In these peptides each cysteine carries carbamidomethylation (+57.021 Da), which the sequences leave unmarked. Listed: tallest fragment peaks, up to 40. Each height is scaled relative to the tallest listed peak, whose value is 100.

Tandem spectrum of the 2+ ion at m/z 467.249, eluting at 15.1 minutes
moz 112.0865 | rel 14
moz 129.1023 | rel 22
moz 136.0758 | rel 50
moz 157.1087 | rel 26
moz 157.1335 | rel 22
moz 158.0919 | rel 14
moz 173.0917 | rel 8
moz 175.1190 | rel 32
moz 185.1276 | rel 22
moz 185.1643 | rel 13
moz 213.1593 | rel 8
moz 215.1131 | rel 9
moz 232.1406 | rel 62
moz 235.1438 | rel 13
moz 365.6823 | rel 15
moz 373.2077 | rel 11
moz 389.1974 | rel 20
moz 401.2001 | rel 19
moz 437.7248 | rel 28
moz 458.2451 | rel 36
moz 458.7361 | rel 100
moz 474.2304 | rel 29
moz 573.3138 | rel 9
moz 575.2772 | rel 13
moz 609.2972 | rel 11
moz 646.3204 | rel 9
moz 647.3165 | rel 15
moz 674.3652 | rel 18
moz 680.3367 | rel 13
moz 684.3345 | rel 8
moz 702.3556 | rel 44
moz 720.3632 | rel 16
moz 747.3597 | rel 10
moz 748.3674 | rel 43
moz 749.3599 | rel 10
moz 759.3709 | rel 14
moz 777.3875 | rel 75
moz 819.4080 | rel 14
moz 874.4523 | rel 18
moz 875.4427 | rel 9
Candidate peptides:
#1 RPAFTEGR (99%)
Modifications: none
Formula: C40H64N14O12
Bond coverage: 6 of 7
Observed mass: 932.483 Da
Ion assignments:
moz 112.0865 | rel 14 | id R-NH3 immonium
moz 129.1023 | rel 22 | id ?
moz 136.0758 | rel 50 | id ?
moz 157.1087 | rel 26 | id y1-H2O
moz 157.1335 | rel 22 | id ?
moz 158.0919 | rel 14 | id y1-NH3
moz 173.0917 | rel 8 | id ?
moz 175.1190 | rel 32 | id y1
moz 185.1276 | rel 22 | id ?
moz 185.1643 | rel 13 | id ?
moz 213.1593 | rel 8 | id ?
moz 215.1131 | rel 9 | id y2-NH3
moz 232.1406 | rel 62 | id y2
moz 235.1438 | rel 13 | id ?
moz 365.6823 | rel 15 | id ?
moz 373.2077 | rel 11 | id ?
moz 389.1974 | rel 20 | id y7²⁺
moz 401.2001 | rel 19 | id ?
moz 437.7248 | rel 28 | id ?
moz 458.2451 | rel 36 | id precursor-H2O²⁺
moz 458.7361 | rel 100 | id precursor-NH3²⁺
moz 474.2304 | rel 29 | id ?
moz 573.3138 | rel 9 | id b5
moz 575.2772 | rel 13 | id ?
moz 609.2972 | rel 11 | id y5
moz 646.3204 | rel 9 | id ?
moz 647.3165 | rel 15 | id ?
moz 674.3652 | rel 18 | id a6
moz 680.3367 | rel 13 | id y6
moz 684.3345 | rel 8 | id ?
moz 702.3556 | rel 44 | id b6
moz 720.3632 | rel 16 | id ?
moz 747.3597 | rel 10 | id ?
moz 748.3674 | rel 43 | id ?
moz 749.3599 | rel 10 | id ?
moz 759.3709 | rel 14 | id b7
moz 777.3875 | rel 75 | id y7
moz 819.4080 | rel 14 | id ?
moz 874.4523 | rel 18 | id ?
moz 875.4427 | rel 9 | id ?

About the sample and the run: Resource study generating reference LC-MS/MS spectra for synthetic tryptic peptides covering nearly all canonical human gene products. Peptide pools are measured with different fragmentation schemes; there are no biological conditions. The sample: run type: standard. Spectra were acquired by HCD fragmentation. Origin: chemical peptide synthesis.